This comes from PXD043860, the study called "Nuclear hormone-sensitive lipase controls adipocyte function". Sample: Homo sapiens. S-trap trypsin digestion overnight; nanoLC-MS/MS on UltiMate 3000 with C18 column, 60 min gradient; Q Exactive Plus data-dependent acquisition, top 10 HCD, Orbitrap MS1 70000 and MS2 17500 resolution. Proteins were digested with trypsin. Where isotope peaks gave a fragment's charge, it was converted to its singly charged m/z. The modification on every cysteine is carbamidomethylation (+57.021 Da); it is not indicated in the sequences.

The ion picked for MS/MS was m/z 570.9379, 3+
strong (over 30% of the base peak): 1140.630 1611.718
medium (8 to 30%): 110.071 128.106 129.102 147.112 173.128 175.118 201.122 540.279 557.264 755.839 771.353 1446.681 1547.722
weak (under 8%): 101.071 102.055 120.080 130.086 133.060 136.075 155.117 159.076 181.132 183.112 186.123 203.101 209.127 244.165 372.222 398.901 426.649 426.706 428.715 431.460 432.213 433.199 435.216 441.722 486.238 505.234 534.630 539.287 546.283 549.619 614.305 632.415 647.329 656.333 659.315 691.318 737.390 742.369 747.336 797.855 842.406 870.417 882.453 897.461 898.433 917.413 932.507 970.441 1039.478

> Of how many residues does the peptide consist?
Residues: 14.

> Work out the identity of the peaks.
1611.718 (y(13)); 173.128 (a(2)); 1547.722 (y(13)-CH4SO); 175.118 (y(1)); 1446.681 (y(12)-CH4SO); 201.122 (b(2)); 755.839 (y(12)++); 771.353 (b(7)-H2O); 647.329 (y(5)); 101.071 (Q immonium); 433.199 (y(3)); 183.112 (b(2)-H2O); 691.318 (y(11)++); 546.283 (y(4)); 102.055 (E immonium); 659.315 (y(11)-CH4SO++); 797.855 (y(13)-NH3++); 505.234 (y(8)++)

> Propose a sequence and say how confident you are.
VTESRESQM(+15.99)TIEER
Reliability: 99%

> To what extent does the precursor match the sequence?
The deviation from the calculated m/z of 570.9370 is +1.7 ppm.

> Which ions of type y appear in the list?
y1, y3, y4, y5, y8, y11, y12 and y13.

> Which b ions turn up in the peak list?
b2.

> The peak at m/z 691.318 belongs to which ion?
m/z 691.318 corresponds to y(11)++, i.e. the last 11 residues (SRESQMTIEER), charge 2+.